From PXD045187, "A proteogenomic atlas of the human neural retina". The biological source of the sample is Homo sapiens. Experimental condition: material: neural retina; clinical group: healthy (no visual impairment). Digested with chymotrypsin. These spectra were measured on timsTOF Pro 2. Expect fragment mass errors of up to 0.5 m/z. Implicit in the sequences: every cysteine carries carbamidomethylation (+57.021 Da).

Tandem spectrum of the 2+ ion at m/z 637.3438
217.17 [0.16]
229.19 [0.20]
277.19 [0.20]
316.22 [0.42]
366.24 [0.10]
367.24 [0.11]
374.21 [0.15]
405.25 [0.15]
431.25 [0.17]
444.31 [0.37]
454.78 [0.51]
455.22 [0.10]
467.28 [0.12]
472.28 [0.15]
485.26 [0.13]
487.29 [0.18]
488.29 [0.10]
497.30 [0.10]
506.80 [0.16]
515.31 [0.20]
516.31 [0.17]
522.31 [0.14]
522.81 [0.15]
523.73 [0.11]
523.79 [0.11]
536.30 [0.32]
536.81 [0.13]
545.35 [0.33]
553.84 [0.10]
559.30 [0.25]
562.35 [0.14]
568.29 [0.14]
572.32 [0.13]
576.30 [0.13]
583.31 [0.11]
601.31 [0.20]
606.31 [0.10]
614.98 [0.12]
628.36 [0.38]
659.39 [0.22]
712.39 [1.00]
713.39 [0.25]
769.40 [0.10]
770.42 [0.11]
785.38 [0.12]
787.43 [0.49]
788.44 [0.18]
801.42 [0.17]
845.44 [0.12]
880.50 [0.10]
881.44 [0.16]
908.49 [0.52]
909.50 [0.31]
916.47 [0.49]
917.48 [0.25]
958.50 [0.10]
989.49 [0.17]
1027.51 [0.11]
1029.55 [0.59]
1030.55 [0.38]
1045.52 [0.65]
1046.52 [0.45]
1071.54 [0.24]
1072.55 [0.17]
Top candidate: LMIEQNTKSPL
Posterior probability: 99%
Calculated monoisotopic mass: 1272.6748 Da
Error: -1.4 ppm
Backbone bonds with an ion: 8 of 10
Measured neutral mass: 1272.673 Da
Order not fixed by the main ion series: L1-M2, P10-L11
Annotated peaks: a2 = 217.17; y2 = 229.19; y3 = 316.22; y4 = 444.31; b4 = 487.29; y9(2+) = 515.31; y5 = 545.35; parent-H2O(2+) = 628.36; y6 = 659.39; b6-NH3 = 712.39; b6-NH3 isotope = 713.39; y7-H2O = 769.40; y7-NH3 = 770.42; y7 = 787.43; y7 isotope = 788.44; y8 = 916.47; y8 isotope = 917.48; b8 = 958.50; b9-H2O = 1027.51; y9 = 1029.55; y9 isotope = 1030.55; b9 = 1045.52; b9 isotope = 1046.52